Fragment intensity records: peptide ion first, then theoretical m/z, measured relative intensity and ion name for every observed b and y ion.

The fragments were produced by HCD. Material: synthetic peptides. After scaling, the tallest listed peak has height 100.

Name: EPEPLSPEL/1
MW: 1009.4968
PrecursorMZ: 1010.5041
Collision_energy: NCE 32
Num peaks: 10
227.1026 100 b2
261.1445 6 y2
356.1452 12 b3
358.1973 97 y3
445.2293 53 y4
453.1980 4 b4
566.2820 8 b5
653.3141 23 b6
655.3661 56 y6
881.4615 2 y8

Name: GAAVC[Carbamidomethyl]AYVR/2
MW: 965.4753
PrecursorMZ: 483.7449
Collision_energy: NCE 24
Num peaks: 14
129.0659 9 b2
175.1190 4 y1
200.1030 33 b3
274.1874 3 y2
299.1714 11 b4
334.6629 10 y5++
384.1971 16 y6++
419.7156 8 y7++
437.2507 8 y3
459.2020 2 b5
508.2878 21 y4
668.3185 100 y5
767.3868 24 y6
838.4240 13 y7

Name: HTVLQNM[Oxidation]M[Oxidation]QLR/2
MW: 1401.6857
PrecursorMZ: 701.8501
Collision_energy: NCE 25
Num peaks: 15
175.1190 14 y1
239.1139 100 b2
338.1823 23 b3
451.2664 31 b4
533.2626 15 y8++
579.3250 17 b5
633.3207 15 y10++
710.3324 7 y5
824.3753 24 y6
952.4339 34 y7
1065.5179 48 y8
1115.4972 6 b9
1164.5864 76 y9
1228.5813 6 b10
1265.6340 20 y10

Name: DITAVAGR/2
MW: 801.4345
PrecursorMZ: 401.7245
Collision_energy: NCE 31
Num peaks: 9
175.1190 20 y1
229.1183 18 b2
232.1404 5 y2
303.1775 21 y3
330.1660 9 b3
401.2031 3 b4
402.2459 56 y4
473.2831 37 y5
574.3307 100 y6

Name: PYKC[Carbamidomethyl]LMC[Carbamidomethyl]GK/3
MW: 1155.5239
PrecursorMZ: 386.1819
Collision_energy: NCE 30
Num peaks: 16
147.1128 31 y1
195.1128 2 b3++
204.1343 38 y2
261.1234 19 b2
275.1281 11 b4++
331.6702 2 b5++
364.1649 100 y3
389.2183 7 b3
448.7112 28 y7++
495.2054 68 y4
530.2429 23 y8++
549.2490 9 b4
608.2895 30 y5
662.3331 5 b5
768.3201 78 y6
896.4151 8 y7

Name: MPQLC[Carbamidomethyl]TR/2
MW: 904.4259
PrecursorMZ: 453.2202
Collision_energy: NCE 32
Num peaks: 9
175.1190 10 y1
229.1005 3 b2
276.1666 6 y2
357.1591 6 b3
387.7000 100 y6++
436.1973 25 y3
549.2814 68 y4
677.3399 81 y5
774.3927 78 y6

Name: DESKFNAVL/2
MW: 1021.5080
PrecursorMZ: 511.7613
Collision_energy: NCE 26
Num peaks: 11
132.1019 29 y1
231.1703 9 y2
245.0768 13 b2
361.1612 4 b6++
396.6798 17 b7++
446.2140 1 b8++
607.2722 2 b5
721.3151 8 b6
778.4457 11 y7
792.3522 100 b7
891.4207 24 b8

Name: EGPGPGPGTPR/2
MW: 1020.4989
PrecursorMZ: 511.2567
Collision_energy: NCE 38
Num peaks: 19
175.1190 8 y1
187.0713 4 b2
264.1505 35 y5++
272.1717 27 y2
284.1241 2 b3
292.6612 5 y6++
341.1456 4 b4
341.1876 70 y7++
369.6983 15 y8++
373.2194 5 y3
418.2247 30 y9++
430.2408 13 y4
446.7354 6 y10++
527.2936 90 y5
584.3151 73 y6
681.3679 100 y7
738.3893 72 y8
835.4421 6 y9
892.4636 1 y10

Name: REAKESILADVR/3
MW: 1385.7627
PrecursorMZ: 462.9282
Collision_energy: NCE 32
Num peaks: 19
175.1190 9 y1
195.1108 2 y3++
274.1874 100 y2
286.1510 3 b2
287.1714 2 y5++
307.6665 11 b5++
351.1825 10 b6++
357.1881 9 b3
389.2143 8 y3
407.7245 5 b7++
460.2514 24 y4
485.2831 12 b4
557.2986 4 b10++
573.3355 36 y5
614.3256 7 b5
686.4196 4 y6
701.3577 4 b6
773.4516 6 y7
814.4418 3 b7